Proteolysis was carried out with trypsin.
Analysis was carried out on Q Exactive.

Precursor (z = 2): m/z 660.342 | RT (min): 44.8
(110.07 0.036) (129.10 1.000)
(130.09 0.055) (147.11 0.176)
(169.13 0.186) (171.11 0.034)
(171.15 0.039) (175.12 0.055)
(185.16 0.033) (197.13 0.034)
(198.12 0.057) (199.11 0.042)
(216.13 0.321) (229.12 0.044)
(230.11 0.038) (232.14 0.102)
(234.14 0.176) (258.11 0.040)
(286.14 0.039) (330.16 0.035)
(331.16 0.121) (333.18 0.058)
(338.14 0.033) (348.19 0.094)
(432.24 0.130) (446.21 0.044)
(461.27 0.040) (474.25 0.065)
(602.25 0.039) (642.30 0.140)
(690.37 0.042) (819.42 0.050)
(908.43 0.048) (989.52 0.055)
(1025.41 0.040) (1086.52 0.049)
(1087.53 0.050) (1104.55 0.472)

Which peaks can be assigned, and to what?
y1 147.11
y2 234.14
y3 348.19
y4 461.27
y6 690.37
y7 819.42
y9 989.52
y10 1104.55
b2 216.13
b3 331.16
y1-H2O 129.10
y1-NH3 130.09
b2-H2O 198.12
b2-NH3 199.11
GI internal 171.11
QT internal 230.11
EQ internal 258.11
N[+0.9840]GI internal 286.14

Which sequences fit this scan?
SKN[+0.9840]GIEQTINSK
Confidence: confident, 99%
Alternative assignments: n/a

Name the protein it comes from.
Valine--tRNA ligase, mitochondrial (VAS1, P07806), residues 1053 to 1064.

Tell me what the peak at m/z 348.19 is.
The signal at m/z 348.19 corresponds to y3, namely the last 3 residues (NSK), charge 1+.